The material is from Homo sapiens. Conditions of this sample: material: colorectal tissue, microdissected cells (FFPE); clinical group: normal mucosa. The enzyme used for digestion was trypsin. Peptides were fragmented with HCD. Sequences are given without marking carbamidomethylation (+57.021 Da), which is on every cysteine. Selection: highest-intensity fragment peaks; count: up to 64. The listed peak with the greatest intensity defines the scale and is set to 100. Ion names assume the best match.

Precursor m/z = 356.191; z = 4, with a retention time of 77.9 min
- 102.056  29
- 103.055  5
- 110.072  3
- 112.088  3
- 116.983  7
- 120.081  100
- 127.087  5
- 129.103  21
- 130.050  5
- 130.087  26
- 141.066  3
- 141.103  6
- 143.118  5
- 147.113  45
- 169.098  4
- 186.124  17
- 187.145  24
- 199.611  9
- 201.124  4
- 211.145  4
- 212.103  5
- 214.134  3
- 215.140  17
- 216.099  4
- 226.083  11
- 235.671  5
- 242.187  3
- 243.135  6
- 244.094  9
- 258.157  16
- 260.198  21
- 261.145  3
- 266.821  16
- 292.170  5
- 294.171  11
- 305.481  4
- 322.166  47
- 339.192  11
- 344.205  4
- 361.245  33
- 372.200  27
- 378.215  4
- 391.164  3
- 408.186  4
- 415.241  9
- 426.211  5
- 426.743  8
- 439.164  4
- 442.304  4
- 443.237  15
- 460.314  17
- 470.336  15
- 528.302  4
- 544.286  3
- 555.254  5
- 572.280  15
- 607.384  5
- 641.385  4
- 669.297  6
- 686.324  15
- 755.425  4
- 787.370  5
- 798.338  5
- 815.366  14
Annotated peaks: 147.11 [y1+ +K], 260.20 [y2+ +I], 361.25 [y3+ +T], 460.31 [y4+ +V], 607.38 [y5+ +F], 258.16 [b2+ +RT], 372.20 [b3+ +N], 443.24 [b4+ +A], 572.28 [b5+ +E], 686.32 [b6+ +N], 815.37 [b7+ +E], 408.19 [b7++], 129.10 [y1-H2O+], 130.09 [y1-NH3+], 242.19 [y2-H2O+], 442.30 [y4-H2O+], 426.21 [b4-NH3+], 555.25 [b5-NH3+], 669.30 [b6-NH3+], 798.34 [b7-NH3+], 344.21 [a3+], 415.24 [a4+], 544.29 [a5+], 787.37 [a7+], 187.15 [internal TI-CO], 201.12 [internal VT], 215.14 [internal TI], 216.10 [internal TN], 226.08 [internal EN-H2O], 244.09 [internal EN], 391.16 [internal NEF], 102.06 [E immonium], 112.09 [R-NH3 immonium], 120.08 [F immonium]
Best match: RTNAENEFVTIK
Confidence in the match: near certain
Modified residues: none | Calculated monoisotopic mass: 1420.7310 Da | Matched intensity: 69% | Cleavages seen: 10 of 11 | Protein: Keratin, type II cytoskeletal 1 (KRT1, P04264) | Position in protein: 277-288 | Stretches of unproven order: R1-T2